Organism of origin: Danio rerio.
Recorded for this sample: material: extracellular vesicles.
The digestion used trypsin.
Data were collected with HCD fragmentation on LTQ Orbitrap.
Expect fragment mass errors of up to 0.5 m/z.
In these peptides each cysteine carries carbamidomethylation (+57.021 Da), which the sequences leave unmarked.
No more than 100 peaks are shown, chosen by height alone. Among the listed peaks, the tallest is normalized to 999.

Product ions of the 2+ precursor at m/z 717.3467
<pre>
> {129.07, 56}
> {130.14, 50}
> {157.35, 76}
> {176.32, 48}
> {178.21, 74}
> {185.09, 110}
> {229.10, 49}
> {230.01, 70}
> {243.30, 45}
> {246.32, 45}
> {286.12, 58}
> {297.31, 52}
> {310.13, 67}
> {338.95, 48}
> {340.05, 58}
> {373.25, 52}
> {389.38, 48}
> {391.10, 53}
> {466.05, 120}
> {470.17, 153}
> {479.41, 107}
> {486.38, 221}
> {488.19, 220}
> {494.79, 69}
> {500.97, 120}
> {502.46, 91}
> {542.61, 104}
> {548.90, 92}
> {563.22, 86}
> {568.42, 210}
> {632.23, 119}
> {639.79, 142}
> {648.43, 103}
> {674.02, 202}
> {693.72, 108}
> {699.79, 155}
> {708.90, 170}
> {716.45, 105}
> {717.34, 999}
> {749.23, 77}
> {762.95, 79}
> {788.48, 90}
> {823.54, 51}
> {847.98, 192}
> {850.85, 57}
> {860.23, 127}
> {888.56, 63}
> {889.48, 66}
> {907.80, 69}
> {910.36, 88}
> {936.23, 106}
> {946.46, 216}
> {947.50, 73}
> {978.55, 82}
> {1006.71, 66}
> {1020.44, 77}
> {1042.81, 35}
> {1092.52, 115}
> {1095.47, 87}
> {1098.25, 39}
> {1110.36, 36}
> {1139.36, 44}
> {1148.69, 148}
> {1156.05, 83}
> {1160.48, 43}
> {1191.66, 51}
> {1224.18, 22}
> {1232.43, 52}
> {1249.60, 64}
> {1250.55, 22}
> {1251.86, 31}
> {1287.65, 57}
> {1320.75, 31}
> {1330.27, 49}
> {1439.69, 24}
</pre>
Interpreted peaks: y(3) +TLR 389.38, y(4) +P 486.38, y(7) +NST 788.48, y(8) +T 889.48, y(9) +G 946.46, y(11) +SD 1148.69, y(12) +T 1249.60, y(13)++ +P 674.02, b(2) +SP 185.09, b(3) +T 286.12, b(4) +S 373.25, b(5) +D 488.19, b(5)-H2O 470.17, y(9) isotope 947.50, y(12) isotope 1250.55
Match: SPTSDGTNSTPTLR
Match probability: 99%
Modified residues: none; Calculated mass: 1432.6794 Da; Error: -0.4 ppm; Share of listed intensity explained: 24%; Backbone bonds with an ion: 9 of 13; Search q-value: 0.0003; Protein match: Ankyrin-2 isoform X1 (ank2a, A0A8M9QDK6); Location: 1272-1285; Measured neutral mass: 1432.679 Da